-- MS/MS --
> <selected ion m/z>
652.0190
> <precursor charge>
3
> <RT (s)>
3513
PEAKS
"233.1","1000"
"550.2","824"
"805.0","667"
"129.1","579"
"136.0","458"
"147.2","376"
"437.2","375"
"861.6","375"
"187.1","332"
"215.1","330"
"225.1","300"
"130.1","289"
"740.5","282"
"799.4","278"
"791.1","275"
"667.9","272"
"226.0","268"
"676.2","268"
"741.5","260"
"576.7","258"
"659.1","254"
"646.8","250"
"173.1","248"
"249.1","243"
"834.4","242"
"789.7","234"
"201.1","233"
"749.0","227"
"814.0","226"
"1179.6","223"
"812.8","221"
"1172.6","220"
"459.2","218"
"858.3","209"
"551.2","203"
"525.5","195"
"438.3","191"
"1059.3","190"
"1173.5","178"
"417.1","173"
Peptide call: HSLVLPQGGVEEHGPAITL
Certainty: 0.90
Competing matches: none
Elemental formula: C87H140N24O27
Calculated monoisotopic mass: 1953.0320 Da
Error: +1.6 ppm
Share of listed intensity explained: 36%
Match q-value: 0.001
Protein match: Partitioning defective 6 homolog gamma (Pard6g, Q9JK84)
Organism: Mus musculus
Neutral mass: 1953.035 Da
Order not shown by the fragments: H1-S2, L3-V4, P6-Q7, G8-A16, T18-L19
Ion assignments:
233.1 y2
550.2 b5
805.0 b16(2+)
437.2 b4
861.6 b17(2+)
215.1 y2-H2O
225.1 b2
1179.6 y12
551.2 b5+i
417.1 y4 or b8(2+)

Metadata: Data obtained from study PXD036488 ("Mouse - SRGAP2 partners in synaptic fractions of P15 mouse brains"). Taxonomy: Mus musculus. Sample details: strain: Swiss; material: brain synaptic membrane fraction; time: postnatal day 15; extract: co-immunoprecipitation, on-bead tryptic digest. Proteins were cut into peptides with trypsin. Instrument and fragmentation method: Orbitrap Fusion, HCD. Fragments were measured at unit resolution, so match them within 0.5 m/z.